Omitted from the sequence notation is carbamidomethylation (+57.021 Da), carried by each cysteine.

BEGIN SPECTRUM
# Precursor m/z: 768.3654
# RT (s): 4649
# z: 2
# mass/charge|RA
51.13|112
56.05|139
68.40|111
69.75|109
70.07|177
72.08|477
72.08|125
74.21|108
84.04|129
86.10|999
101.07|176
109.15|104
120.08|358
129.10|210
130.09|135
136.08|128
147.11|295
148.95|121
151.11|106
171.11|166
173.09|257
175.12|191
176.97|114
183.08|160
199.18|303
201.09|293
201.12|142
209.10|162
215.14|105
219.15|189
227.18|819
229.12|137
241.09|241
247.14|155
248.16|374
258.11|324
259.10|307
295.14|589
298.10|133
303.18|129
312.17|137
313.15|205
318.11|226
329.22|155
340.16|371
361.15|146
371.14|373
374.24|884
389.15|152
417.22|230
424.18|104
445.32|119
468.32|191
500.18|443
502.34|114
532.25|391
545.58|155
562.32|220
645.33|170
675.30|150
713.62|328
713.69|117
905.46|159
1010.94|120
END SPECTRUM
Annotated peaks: 147.11 (y1) | 248.16 (y2) | 562.32 (y5) | 905.46 (y8) | 201.09 (b2) | 258.11 (b3) | 389.15 (b4) | 129.10 (y1-H2O) | 130.09 (y1-NH3) | 183.08 (b2-H2O) | 371.14 (b4-H2O) | 500.18 (b5-H2O) | 173.09 (a2) | 361.15 (a4) | 318.11 (internal GME) | 72.08 (imm. V) | 84.04 (imm. E-H2O) | 86.10 (imm. L/I)
Peptide call: EAGMEIEDVSNITK
How sure: firm
Other contenders: none found
Formula: C63H106N16O26S; Calculated monoisotopic mass: 1534.7185 Da; Precursor error: -1.5 ppm; Share of listed intensity explained: 36%; Bond coverage: 7 of 13; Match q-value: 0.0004; Species: Cryptococcus neoformans; Neutral mass: 1534.716 Da; Stretches of unproven order: E1-A2, E5-I6, E7-V9, S10-I12

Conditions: The sample comes from Cryptococcus neoformans VNI. Conditions of this sample: strain: clinical isolate 2807 (VNI); material: cytoplasmic protein extract of yeast cells; medium: minimal medium. The peptides come from proteins digested with trypsin. The measurements were made on Q Exactive HF.